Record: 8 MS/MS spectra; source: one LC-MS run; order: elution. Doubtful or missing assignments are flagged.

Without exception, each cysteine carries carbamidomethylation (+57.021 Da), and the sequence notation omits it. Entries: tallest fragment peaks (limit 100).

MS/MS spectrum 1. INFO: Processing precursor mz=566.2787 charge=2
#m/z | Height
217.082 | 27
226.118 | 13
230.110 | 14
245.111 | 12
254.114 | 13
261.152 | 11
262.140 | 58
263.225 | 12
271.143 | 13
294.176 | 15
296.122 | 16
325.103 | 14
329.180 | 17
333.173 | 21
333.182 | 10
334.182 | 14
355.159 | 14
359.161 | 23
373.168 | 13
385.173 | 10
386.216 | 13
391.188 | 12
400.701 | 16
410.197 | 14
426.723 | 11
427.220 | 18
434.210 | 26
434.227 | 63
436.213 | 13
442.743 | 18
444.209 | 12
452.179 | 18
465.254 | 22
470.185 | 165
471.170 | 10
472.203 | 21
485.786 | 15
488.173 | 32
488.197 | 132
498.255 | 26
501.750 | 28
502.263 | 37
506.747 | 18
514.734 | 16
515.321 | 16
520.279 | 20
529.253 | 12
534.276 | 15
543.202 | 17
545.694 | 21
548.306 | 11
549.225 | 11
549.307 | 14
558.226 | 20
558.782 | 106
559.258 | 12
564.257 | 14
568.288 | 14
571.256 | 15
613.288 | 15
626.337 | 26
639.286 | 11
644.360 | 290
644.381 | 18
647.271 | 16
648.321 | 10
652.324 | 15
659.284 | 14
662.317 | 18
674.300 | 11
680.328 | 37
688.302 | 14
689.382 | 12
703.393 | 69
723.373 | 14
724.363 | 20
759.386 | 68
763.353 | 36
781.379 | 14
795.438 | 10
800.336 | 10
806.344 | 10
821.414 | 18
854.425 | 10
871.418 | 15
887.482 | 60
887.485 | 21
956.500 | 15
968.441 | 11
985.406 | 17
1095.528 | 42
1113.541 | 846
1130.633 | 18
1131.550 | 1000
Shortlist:
1) EDKDPLTADK [99%]
Chemical formula: C47H78N12O20
Calculated monoisotopic mass: 1130.5455 Da
Explained intensity: 49%
Labelled peaks:
262.140 → y2
333.173 → y3
434.227 → y4
644.360 → y6
759.386 → y7
887.482 → y8
501.750 → y9^2+
373.168 → b3
488.197 → b4
245.111 → y2-NH3
355.159 → b3-H2O
470.185 → b4-H2O
471.170 → b4-NH3
680.328 → b6-H2O
781.379 → b7-H2O
391.188 → b7-H2O^2+
217.082 → a2
1131.550 → precursor
427.220 → internal DPLT
498.255 → internal PLTAD

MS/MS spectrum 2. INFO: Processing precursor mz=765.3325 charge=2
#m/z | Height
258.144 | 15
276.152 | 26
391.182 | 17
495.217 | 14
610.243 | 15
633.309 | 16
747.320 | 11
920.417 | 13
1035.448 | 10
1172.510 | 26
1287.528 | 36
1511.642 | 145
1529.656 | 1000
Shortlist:
1) ELDHDTADEIDEK [90%]
Chemical formula: C62H96N16O29
Calculated monoisotopic mass: 1528.6529 Da
Explained intensity: 88%
Labelled peaks:
276.152 → y2
391.182 → y3
633.309 → y5
920.417 → y8
1035.448 → y9
1172.510 → y10
1287.528 → y11
495.217 → b4
610.243 → b5
258.144 → y2-H2O
1529.656 → precursor

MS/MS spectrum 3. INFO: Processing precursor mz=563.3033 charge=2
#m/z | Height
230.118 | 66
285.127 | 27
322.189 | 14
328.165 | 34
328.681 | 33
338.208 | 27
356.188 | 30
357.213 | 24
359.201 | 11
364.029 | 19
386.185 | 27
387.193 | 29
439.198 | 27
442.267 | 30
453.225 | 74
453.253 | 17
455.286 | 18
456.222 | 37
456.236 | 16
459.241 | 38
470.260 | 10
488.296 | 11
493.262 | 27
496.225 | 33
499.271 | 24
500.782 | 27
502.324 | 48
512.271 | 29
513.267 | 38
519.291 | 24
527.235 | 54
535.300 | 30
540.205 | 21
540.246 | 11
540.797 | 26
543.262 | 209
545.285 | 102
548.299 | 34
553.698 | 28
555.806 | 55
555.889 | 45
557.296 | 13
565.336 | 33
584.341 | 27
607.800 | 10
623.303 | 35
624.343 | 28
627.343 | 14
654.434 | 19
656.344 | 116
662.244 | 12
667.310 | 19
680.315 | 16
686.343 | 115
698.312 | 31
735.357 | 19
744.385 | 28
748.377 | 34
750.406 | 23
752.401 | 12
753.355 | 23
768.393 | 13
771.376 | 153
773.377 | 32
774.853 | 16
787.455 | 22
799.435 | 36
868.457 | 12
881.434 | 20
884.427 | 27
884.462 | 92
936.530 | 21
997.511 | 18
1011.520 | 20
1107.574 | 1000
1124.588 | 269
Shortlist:
1) QIIDISHGSR [99%]
Chemical formula: C47H80N16O16
Calculated monoisotopic mass: 1124.5938 Da
Explained intensity: 24%
Labelled peaks:
456.236 → y4
543.262 → y5
656.344 → y6
328.681 → y6^2+
771.376 → y7
386.185 → y7^2+
884.462 → y8
499.271 → y9^2+
470.260 → b4
439.198 → y4-NH3
753.355 → y7-H2O
338.208 → b3-NH3
453.225 → b4-NH3
565.336 → b5-H2O
442.267 → a4
455.286 → internal IIDI

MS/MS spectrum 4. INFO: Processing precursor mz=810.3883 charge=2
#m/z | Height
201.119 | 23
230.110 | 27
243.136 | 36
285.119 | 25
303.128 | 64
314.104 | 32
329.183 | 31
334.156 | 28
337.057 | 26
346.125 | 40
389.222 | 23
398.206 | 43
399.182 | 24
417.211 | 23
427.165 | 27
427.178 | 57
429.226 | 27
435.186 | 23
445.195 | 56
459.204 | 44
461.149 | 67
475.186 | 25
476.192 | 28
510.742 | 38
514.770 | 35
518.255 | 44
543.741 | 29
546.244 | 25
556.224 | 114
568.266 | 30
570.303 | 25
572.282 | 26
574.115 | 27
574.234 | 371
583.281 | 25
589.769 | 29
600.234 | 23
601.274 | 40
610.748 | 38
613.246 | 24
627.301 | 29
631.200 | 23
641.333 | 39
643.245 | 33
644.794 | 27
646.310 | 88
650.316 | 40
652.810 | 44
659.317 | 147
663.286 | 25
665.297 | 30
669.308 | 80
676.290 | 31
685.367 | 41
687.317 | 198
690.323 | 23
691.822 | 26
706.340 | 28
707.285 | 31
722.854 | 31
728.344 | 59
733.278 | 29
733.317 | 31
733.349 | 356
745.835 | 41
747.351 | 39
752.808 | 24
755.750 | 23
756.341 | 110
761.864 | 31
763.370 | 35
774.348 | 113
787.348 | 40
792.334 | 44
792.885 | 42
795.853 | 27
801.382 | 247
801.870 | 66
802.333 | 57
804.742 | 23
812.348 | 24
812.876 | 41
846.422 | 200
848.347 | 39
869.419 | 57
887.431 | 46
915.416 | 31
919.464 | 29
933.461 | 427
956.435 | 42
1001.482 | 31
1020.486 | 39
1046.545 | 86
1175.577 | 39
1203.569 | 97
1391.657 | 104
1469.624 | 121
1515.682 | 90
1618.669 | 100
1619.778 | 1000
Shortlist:
1) IDSEEISLSQDVER [99%]
Chemical formula: C66H110N18O29
Calculated monoisotopic mass: 1618.7686 Da
Explained intensity: 62%
Labelled peaks:
518.255 → y4
646.310 → y5
733.349 → y6
846.422 → y7
933.461 → y8
1046.545 → y9
1175.577 → y10
652.810 → y11^2+
1391.657 → y12
445.195 → b4
574.234 → b5
687.317 → b6
774.348 → b7
887.431 → b8
514.770 → y9-H2O^2+
427.178 → b4-H2O
556.224 → b5-H2O
669.308 → b6-H2O
756.341 → b7-H2O
869.419 → b8-H2O
659.317 → a6
801.382 → precursor-H2O^2+
801.870 → precursor-NH3^2+
1619.778 → precursor
329.183 → internal LSQ
346.125 → internal SEE
459.204 → internal SEEI
461.149 → internal DSEE

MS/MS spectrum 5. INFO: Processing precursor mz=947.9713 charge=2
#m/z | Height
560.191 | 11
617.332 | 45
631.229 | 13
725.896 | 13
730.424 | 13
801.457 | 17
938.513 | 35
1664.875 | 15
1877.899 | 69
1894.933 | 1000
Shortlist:
1) DDSQNANLVHAISLQNR [90%]
Chemical formula: C77H127N27O29
Calculated monoisotopic mass: 1893.9293 Da
Explained intensity: 93%
Labelled peaks:
617.332 → y5
730.424 → y6
801.457 → y7
938.513 → y8
1664.875 → y15
560.191 → b5
631.229 → b6
1894.933 → precursor

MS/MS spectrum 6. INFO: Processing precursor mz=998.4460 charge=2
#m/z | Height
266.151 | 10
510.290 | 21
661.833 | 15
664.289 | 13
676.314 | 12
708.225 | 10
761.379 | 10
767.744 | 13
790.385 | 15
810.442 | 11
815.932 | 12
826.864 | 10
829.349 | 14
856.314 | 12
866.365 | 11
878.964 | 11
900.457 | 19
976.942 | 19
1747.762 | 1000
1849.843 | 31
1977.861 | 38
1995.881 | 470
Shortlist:
1) FTPPSGTTCGDYMASYIK [60%]
Labelled peaks:
510.290 → y4
1747.762 → y16
1995.881 → precursor

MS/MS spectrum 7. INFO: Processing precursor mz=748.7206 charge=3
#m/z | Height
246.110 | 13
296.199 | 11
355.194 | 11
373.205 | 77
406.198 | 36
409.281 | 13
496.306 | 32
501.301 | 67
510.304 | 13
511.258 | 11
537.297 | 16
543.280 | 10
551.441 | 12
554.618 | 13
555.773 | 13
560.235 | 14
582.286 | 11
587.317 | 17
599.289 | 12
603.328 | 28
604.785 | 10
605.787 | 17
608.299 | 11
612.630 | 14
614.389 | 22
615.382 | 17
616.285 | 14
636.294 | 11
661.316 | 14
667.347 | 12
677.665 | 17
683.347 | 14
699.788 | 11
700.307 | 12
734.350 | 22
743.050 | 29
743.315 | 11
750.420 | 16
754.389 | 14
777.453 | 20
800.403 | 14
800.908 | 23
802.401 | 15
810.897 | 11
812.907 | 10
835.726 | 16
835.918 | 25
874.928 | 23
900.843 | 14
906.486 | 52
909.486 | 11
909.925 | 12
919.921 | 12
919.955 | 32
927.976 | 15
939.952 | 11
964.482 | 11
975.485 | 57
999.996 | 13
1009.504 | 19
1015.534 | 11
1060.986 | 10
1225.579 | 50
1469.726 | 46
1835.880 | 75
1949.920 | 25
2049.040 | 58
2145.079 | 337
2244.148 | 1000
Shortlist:
1) VPVLSQDEGNWLEYLKPEK [99%]
Chemical formula: C103H158N24O32
Calculated monoisotopic mass: 2243.1474 Da
Explained intensity: 71%
Labelled peaks:
373.205 → y3
501.301 → y4
614.389 → y5
777.453 → y6
906.486 → y7
603.328 → y9^2+
810.897 → y13^2+
874.928 → y14^2+
1835.880 → y15
683.347 → y17^3+
2145.079 → y18
296.199 → b3
409.281 → b4
496.306 → b5
1225.579 → b11
355.194 → y3-H2O
802.401 → y13-NH3^2+
909.925 → y15-NH3^2+
1015.534 → y17-H2O^2+
927.976 → b16-NH3^2+
743.050 → precursor-NH3^3+
2244.148 → precursor
406.198 → internal LEY

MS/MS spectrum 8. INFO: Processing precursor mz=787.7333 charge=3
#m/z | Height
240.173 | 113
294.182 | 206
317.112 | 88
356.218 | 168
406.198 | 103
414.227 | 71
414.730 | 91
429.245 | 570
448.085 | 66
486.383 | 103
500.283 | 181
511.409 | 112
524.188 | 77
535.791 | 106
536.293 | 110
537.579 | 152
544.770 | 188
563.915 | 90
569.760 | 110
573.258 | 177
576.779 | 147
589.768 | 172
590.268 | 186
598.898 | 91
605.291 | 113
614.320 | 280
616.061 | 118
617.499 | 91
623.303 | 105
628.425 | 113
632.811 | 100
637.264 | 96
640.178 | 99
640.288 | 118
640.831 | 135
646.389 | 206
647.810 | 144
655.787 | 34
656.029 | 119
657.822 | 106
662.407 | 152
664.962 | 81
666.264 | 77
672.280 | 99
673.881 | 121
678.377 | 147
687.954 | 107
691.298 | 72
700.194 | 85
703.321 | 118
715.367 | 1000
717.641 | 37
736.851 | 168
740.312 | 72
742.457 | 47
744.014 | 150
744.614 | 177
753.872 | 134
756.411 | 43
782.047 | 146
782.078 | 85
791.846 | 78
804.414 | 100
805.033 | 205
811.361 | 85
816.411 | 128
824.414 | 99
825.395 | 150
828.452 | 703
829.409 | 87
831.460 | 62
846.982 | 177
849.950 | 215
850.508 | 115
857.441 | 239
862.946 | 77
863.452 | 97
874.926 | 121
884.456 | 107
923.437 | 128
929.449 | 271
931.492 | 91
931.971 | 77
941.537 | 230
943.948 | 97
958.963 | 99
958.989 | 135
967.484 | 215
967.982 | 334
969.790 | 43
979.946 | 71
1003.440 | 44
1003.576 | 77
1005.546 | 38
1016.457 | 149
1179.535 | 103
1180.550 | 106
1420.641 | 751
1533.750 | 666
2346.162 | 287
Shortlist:
1) YLHQIMDNYLEILTNAPANK [90%]
Chemical formula: C106H165N27O32S
Calculated monoisotopic mass: 2360.1835 Da
Explained intensity: 36%
Labelled peaks:
429.245 → y4
500.283 → y5
614.320 → y6
715.367 → y7
828.452 → y8
414.730 → y8^2+
941.537 → y9
535.791 → y10^2+
673.881 → y12^2+
589.768 → b9^2+
1420.641 → b11
1533.750 → b12
782.047 → precursor-NH3^3+
356.218 → internal LEI
406.198 → internal YLE
536.293 → y10^2+ isotope
590.268 → b9^2+ isotope

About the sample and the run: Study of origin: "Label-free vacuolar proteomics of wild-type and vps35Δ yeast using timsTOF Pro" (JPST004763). Organism(s): Saccharomyces cerevisiae. The digestion used trypsin. What were the spectra measured on? timsTOF Pro.